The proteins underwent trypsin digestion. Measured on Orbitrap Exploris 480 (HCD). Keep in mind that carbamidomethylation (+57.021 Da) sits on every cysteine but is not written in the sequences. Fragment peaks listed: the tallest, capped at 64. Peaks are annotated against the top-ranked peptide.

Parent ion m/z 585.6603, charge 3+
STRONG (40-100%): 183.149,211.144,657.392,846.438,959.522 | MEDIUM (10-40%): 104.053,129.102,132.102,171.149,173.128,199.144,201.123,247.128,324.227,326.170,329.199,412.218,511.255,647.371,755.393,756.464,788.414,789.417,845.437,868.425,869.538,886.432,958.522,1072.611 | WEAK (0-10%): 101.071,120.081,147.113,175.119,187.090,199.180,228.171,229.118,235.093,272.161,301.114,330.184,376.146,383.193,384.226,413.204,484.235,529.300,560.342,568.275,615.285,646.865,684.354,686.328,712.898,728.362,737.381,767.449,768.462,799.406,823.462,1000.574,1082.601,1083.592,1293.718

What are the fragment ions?
* 657.392 = y7
* 173.128 = a2
* 201.123 = b2
* 104.053 = M immonium
* 329.199 = y7^2+
* 756.464 = y8
* 129.102 = y1-H2O
* 869.538 = y9
* 755.393 = b8
* 868.425 = b9-H2O
* 886.432 = b9
* 412.218 = int PGSGL
* 737.381 = b8-H2O
* 147.113 = y1
* 413.204 = int PTVD
* 272.161 = b3
* 684.354 = b7
* 560.342 = y6
* 228.171 = y2-H2O

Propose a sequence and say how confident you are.
TVAPTVDAMIVPGSGLVK (firm, 99%)

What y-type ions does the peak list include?
y1, y6, y7, y8 and y9.